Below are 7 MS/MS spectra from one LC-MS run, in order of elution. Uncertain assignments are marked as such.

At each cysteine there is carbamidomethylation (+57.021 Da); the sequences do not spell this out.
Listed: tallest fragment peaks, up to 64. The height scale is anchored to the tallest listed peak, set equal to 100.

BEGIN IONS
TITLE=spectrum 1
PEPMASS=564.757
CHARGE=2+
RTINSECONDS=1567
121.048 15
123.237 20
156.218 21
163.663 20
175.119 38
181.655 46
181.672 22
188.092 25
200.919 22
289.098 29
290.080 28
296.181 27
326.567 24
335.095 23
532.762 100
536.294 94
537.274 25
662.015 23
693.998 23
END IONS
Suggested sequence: no confident match
Measured neutral mass: 1127.499 Da

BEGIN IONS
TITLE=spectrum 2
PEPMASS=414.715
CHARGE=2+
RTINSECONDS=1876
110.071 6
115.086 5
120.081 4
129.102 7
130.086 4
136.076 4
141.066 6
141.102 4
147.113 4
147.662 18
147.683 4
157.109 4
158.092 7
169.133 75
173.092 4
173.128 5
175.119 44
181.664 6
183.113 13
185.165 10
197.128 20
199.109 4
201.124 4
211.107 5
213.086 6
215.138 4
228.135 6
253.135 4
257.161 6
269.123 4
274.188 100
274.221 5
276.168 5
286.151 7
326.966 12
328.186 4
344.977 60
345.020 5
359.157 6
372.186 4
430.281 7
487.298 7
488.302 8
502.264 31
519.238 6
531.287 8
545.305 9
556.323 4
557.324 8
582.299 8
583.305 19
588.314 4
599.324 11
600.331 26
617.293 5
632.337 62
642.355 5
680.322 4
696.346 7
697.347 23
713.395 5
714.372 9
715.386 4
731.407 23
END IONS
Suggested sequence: ADPDLAAR
Estimated probability: 75%
Next best: other [25%]
Measured neutral mass: 827.415 Da
Fragment annotation: y1 at 175.12 | y4 at 430.28 | y5 at 545.31 | y6 at 642.36 | y1-18 at 157.11 | y1-17 at 158.09

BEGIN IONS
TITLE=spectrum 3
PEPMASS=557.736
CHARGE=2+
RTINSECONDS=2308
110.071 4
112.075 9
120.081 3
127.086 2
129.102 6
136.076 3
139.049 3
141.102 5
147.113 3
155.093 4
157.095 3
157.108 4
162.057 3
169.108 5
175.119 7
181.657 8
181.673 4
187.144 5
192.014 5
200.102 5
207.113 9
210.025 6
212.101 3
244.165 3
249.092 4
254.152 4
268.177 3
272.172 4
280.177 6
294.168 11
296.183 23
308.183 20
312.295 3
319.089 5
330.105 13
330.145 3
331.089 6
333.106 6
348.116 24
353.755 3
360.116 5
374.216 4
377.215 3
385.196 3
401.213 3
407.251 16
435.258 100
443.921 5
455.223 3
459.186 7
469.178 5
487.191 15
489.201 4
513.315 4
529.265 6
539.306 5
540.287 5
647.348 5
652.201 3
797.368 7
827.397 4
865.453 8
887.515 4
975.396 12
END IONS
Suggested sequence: no reliable match
Measured neutral mass: 1113.457 Da

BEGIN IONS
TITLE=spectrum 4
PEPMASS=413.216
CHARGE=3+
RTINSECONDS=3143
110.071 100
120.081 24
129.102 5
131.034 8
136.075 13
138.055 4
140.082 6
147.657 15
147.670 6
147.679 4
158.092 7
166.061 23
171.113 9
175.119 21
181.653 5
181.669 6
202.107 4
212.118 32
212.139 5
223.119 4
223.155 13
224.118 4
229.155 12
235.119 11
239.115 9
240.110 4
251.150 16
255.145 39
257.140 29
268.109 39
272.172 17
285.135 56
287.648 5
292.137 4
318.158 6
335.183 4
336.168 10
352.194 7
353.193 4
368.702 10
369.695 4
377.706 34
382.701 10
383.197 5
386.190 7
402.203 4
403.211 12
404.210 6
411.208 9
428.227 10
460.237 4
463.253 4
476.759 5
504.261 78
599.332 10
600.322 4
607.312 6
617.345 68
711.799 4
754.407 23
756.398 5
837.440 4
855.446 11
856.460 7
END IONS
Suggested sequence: not identified
Measured neutral mass: 1236.626 Da

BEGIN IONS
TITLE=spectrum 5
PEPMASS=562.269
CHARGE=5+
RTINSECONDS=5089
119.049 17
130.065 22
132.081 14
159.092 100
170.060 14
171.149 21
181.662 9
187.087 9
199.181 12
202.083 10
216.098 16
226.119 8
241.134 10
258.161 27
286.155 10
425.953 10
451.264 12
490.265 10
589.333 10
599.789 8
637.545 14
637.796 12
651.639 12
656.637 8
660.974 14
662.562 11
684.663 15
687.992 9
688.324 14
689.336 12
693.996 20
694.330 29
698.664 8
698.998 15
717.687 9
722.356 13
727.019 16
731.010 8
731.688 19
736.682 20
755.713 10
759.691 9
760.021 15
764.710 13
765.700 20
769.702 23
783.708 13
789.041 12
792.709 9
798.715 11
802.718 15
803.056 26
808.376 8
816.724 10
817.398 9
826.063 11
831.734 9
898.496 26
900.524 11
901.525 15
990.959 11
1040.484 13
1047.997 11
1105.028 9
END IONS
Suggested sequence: no peptide assigned
Measured neutral mass: 2806.309 Da

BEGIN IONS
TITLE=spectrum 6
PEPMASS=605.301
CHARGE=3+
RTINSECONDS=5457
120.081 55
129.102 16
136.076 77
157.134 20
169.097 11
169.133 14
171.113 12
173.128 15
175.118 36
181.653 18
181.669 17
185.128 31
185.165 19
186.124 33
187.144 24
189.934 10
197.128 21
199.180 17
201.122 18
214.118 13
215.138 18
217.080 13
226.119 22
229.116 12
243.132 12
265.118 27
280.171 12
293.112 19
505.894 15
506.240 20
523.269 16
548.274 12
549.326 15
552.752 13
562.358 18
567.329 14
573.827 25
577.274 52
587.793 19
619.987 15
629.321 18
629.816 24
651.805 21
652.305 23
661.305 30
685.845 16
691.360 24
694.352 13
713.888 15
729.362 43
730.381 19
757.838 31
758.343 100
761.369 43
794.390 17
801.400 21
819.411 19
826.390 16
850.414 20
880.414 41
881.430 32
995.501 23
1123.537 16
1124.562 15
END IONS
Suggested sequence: unidentified
Measured neutral mass: 1812.881 Da

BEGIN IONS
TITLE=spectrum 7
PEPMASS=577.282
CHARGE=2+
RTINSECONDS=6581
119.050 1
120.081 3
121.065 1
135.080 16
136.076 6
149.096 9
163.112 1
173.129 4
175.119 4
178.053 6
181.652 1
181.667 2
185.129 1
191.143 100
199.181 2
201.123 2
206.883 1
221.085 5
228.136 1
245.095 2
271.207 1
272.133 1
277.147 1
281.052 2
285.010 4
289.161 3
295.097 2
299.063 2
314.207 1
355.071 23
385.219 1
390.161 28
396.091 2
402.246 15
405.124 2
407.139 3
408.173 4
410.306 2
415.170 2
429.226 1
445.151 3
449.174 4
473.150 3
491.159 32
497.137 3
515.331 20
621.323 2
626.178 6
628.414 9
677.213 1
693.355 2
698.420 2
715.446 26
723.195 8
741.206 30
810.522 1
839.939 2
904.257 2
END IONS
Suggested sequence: unidentified
Measured neutral mass: 1152.549 Da

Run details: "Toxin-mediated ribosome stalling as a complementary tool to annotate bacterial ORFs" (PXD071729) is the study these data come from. The sample was taken from Mycobacterium tuberculosis H37Rv. The proteins had been digested by trypsin. Recorded on Orbitrap Eclipse.